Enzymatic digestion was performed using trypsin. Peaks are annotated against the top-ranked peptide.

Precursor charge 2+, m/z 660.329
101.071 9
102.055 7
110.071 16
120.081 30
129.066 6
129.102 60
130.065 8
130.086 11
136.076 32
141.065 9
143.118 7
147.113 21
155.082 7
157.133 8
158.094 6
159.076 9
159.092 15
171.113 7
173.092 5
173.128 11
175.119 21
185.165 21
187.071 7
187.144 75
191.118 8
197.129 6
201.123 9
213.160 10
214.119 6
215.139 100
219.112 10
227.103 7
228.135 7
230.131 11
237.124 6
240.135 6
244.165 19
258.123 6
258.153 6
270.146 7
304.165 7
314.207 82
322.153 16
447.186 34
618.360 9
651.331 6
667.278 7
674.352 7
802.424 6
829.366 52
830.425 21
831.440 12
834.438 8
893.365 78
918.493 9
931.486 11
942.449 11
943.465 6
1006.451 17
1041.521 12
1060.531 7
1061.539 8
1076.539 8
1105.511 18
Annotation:
E immonium: 102.055
y1-NH3: 158.094
y1: 175.119
internal IV-CO: 185.165
a2: 187.144
b2-H2O: 197.129
internal IV: 213.160
b2: 215.139
internal PE: 227.103
y2-CH4SO: 258.153
b3: 314.207
y2: 322.153
y7²⁺: 447.186
y7-CH4SO: 829.366
y7: 893.365
y8-CH4SO: 942.449
y8: 1006.451
y9-CH4SO: 1041.521
y9: 1105.511
Best hit: TIVLPETEDM(ox)R (0.99)
Share of listed intensity explained: 53%; Bond coverage: 5 of 10; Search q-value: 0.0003; Order not fixed by the main ion series: T1-I2, P5-D9